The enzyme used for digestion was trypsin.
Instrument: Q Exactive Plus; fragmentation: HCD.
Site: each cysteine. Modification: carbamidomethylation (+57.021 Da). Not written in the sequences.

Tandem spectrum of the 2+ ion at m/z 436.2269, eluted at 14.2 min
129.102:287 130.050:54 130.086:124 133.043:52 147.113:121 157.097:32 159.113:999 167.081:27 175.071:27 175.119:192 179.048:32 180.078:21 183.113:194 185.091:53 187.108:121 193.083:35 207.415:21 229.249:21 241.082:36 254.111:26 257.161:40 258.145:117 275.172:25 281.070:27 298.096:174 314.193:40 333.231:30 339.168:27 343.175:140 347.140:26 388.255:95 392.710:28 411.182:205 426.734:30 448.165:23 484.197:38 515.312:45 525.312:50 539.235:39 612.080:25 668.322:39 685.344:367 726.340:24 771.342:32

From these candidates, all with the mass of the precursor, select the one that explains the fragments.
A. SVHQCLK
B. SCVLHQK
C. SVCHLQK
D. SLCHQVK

It is C, SVCHLQK. Matches (b and y ions) = 5 for A, 5 for B, 10 for C and 2 for D.

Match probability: 0.99
Labelled peaks: 147.113 y1 | 275.172 y2 | 388.255 y3 | 525.312 y4 | 685.344 y5 | 343.175 y5^2 | 392.710 y6^2 | 187.108 b2 | 347.140 b3 | 484.197 b4 | 129.102 y1-H2O | 130.086 y1-NH3 | 257.161 y2-H2O | 258.145 y2-NH3 | 668.322 y5-NH3 | 159.113 a2 | 298.096 internal CH | 411.182 internal CHL | 539.235 internal CHLQ | 133.043 imm(C(cam))